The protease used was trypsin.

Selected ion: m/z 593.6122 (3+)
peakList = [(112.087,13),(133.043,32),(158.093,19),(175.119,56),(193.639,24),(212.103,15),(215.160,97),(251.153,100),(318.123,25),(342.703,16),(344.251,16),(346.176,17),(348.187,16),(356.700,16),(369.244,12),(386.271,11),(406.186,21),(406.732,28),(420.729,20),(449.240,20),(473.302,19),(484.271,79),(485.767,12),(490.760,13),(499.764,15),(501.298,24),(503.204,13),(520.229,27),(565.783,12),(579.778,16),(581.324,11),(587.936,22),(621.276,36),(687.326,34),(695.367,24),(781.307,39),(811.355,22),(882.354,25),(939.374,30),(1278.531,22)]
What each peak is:
175.119: y1 +R
406.186: y3 +AC[+57.0215]
520.229: y4 +N
621.276: y5 +T
781.307: y6 +C[+57.0215]
882.354: y7 +T
939.374: y8 +G
1278.531: y11 +PNQ
386.271: b1 +[+229.1629]-R
193.639: b1^2
501.298: b2 +D
251.153: b2^2
356.700: b4^2 +PN
420.729: b5^2 +Q
449.240: b6^2 +G
499.764: b7^2 +T
579.778: b8^2 +C[+57.0215]
687.326: b10^2 +TN
158.093: y1-NH3
318.123: y2-NH3
503.204: y4-NH3
484.271: b2-NH3
581.324: b3-NH3
695.367: b4-NH3
348.187: b4-NH3^2
490.760: b7-H2O^2
473.302: a2
587.936: parent-NH3^3
212.103: internal PN
112.087: immonium R-NH3
133.043: immonium C(cam)
Likeliest peptide: [+229.1629]-RDPNQGTC[+57.0215]TNAC[+57.0215]R - 99%
Modifications: a TMT 6/10/11-plex tag on the N-terminus, carbamidomethylation on C8 and carbamidomethylation on C12
Elemental formula: C65[13C]4H116N25[15N]O25S2
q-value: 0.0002